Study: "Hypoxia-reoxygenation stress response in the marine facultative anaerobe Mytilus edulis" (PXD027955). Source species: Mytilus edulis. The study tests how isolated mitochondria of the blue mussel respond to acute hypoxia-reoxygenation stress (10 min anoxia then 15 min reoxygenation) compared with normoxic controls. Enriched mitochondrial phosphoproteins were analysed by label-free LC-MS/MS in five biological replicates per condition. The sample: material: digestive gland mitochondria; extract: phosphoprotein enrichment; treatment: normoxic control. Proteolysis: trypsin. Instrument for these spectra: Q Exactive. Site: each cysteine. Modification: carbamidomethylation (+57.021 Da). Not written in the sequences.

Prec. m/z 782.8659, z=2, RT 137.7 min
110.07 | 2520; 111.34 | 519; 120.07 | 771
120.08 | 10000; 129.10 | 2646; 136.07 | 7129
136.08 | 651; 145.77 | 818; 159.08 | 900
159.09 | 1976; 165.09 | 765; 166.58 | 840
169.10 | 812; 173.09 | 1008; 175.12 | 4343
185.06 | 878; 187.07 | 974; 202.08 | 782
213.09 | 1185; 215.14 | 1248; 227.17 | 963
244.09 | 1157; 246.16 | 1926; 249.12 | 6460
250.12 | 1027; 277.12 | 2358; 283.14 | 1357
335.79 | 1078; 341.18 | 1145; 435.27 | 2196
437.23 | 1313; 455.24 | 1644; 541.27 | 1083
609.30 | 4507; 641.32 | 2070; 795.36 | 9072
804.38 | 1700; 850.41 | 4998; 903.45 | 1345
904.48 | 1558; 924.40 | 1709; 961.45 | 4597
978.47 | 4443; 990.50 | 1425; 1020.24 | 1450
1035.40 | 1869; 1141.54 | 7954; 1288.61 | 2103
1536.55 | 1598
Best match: EFFYQNWDFIR 0.99
Formula: C77H97N17O19 | Error: +1.6 ppm | Explained intensity: 50% | Source protein: Aminopeptidase Ey,Puromycin-sensitive aminopeptidase-like protein,Aminopeptidase N (MEDL_624, A0A8S3PQB5) | Location: 899-909 | Taxon: Mytilus edulis
Peak annotations: 120.08 -> imm(F), 1141.54 -> y8, 136.07 -> imm(Y), 249.12 -> a2, 850.41 -> y6, 961.45 -> y7-17, 978.47 -> y7, 175.12 -> y1, 277.12 -> b2, 435.27 -> y3, 1288.61 -> y9, 159.09 -> imm(W)